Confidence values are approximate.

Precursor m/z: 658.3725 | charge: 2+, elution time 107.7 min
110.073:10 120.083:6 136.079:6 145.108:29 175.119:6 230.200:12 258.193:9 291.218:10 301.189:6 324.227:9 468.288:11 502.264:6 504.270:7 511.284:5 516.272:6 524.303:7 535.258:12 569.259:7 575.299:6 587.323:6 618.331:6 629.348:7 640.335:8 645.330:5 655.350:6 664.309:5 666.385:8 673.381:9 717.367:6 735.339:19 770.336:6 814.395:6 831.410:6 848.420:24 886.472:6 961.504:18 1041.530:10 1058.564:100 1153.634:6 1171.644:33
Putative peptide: (itraq4)-LPLLAETMQR (prob. 99%)
Bond coverage: 7 of 9; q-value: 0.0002; Precursor neutral mass: 1314.730 Da
Peak annotations:
110.073 10 unknown
120.083 6 unknown
136.079 6 unknown
145.108 29 cleaved tag
175.119 6 y1
230.200 12 a1
258.193 9 b1
291.218 10 unknown
301.189 6 unknown
324.227 9 int(PLL)
468.288 11 unknown
502.264 6 unknown
504.270 7 unknown
511.284 5 unknown
516.272 6 unknown
524.303 7 int(PLLAE)
535.258 12 y4
569.259 7 unknown
575.299 6 unknown
587.323 6 unknown
618.331 6 unknown
629.348 7 unknown
640.335 8 unknown
645.330 5 unknown
655.350 6 unknown
664.309 5 y5
666.385 8 unknown
673.381 9 unknown
717.367 6 unknown
735.339 19 y6
770.336 6 unknown
814.395 6 unknown
831.410 6 y7-NH3
848.420 24 y7
886.472 6 unknown
961.504 18 y8
1041.530 10 y9-NH3
1058.564 100 y9
1153.634 6 unknown
1171.644 33 unknown

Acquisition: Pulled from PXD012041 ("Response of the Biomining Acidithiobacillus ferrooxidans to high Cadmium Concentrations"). Species: Acidithiobacillus ferrooxidans ATCC 53993. Recorded for this sample: strain: ATCC 53993; material: cells; itraq mix: control (114), adapted to 100 mM CdSO4 (115), 60 min shock in 75 mM CdSO4 (116). Cleavage enzyme: trypsin. Acquisition instrument: TripleTOF 5600.